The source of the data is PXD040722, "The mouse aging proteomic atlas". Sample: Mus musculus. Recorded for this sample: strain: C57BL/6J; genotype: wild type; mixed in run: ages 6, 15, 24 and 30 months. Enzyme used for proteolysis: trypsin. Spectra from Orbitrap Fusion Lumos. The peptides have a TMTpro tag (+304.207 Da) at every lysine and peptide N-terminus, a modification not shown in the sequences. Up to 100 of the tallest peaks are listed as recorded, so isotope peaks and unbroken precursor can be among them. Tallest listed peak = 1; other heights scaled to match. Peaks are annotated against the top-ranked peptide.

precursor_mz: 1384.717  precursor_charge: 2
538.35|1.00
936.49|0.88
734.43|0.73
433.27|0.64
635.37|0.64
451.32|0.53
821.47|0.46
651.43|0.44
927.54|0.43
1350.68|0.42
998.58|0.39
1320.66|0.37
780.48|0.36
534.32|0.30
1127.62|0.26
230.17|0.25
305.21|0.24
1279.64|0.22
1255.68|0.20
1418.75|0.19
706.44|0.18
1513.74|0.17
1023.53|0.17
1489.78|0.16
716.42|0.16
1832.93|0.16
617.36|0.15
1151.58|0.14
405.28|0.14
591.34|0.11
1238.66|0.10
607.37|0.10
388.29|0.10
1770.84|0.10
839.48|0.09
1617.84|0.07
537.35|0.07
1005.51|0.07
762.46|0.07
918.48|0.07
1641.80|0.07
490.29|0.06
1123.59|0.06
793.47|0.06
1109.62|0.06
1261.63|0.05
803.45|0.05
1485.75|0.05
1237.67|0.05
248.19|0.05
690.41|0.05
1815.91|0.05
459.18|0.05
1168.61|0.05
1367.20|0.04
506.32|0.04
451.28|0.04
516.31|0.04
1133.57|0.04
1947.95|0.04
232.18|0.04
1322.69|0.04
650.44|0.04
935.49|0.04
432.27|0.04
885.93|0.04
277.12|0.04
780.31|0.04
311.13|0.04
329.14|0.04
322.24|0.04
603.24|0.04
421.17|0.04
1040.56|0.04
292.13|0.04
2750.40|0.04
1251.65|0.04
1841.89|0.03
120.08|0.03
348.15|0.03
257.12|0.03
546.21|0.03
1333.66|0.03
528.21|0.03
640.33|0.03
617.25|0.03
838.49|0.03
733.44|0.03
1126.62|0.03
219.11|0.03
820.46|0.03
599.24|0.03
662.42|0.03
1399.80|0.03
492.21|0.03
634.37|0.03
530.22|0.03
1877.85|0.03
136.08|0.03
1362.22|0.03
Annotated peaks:
451.32  y1 +K
538.35  y2 +S
651.43  y3 +I
780.48  y4 +E
927.54  y5 +F
998.58  y6 +A
1127.62  y7 +E
1255.68  y8 +Q
1418.75  y9 +Y
1489.78  y10 +A
1617.84  y11 +Q
1832.93  y13 +SQ
1947.95  y14 +N(deam)
433.27  b1 +Q
534.32  b2 +T
635.37  b3 +T
734.43  b4 +V
821.47  b5 +S
936.49  b6 +N(deam)
1023.53  b7 +S
1151.58  b8 +Q
1279.64  b9 +Q
1350.68  b10 +A
1513.74  b11 +Y
1641.80  b12 +Q
1770.84  b13 +E
1841.89  b14 +A
762.46  y4-H2O
1109.62  y7-H2O
1237.67  y8-H2O
1238.66  y8-NH3
1815.91  y13-NH3
516.31  b2-H2O
617.36  b3-H2O
716.42  b4-H2O
803.45  b5-H2O
918.48  b6-H2O
1005.51  b7-H2O
1133.57  b8-H2O
1261.63  b9-H2O
1333.66  b10-NH3
405.28  a1
506.32  a2
607.37  a3
706.44  a4
793.47  a5
1123.59  a8
1251.65  a9
1322.69  a10
1485.75  a11
219.11  int(AF)
257.12  int(QQ)
277.12  int(FE)
292.13  int(YQ)
311.13  int(QEA-H2O)
329.14  int(QEA)
348.15  int(EAF)
421.17  int(YQE)
459.18  int(N(deam)SQQ)
492.21  int(AYQE)
120.08  F immonium
136.08  Y immonium
305.21  cleaved tag
Interpretation: QTTVSN(deam)SQQAYQEAFEISK
Reliability: very high, 99%
Could also be: -
Modified residues: deamidation on N6; Bond coverage: 18 of 18; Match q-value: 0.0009; Protein: 14-3-3 protein beta/alpha (Ywhab, Q9CQV8); Neutral mass: 2767.419 Da